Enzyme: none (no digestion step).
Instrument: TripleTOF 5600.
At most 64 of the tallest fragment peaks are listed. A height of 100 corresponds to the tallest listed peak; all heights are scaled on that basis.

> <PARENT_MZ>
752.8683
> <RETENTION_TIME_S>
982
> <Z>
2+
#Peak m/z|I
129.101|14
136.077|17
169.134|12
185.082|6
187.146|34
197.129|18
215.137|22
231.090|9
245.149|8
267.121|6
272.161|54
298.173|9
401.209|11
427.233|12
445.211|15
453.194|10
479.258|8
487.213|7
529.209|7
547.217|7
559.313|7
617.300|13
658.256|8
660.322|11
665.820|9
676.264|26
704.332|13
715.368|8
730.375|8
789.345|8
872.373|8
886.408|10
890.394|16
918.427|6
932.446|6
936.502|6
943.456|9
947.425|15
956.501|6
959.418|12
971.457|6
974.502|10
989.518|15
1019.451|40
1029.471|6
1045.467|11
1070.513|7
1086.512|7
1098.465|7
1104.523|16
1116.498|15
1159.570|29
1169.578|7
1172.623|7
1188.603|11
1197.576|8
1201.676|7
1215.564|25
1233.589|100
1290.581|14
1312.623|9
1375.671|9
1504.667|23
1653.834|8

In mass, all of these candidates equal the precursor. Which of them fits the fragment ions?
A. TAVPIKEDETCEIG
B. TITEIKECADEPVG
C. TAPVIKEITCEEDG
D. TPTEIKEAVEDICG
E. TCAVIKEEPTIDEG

Option: B; peptide: TITEIKECADEPVG.

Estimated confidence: 0.99
Assignments:
mz,ion
187.15,a2
197.13,b2-H2O
215.14,b2
272.16,y3
298.17,b3-H2O
401.21,y4
427.23,b4-H2O
617.30,b11²⁺
665.82,b12²⁺
715.37,b13²⁺
918.43,b8
947.43,y9
971.46,b9-H2O
989.52,b9
1086.51,b10-H2O
1104.52,b10
1215.56,b11-H2O
1233.59,b11
1290.58,y12
1312.62,b12-H2O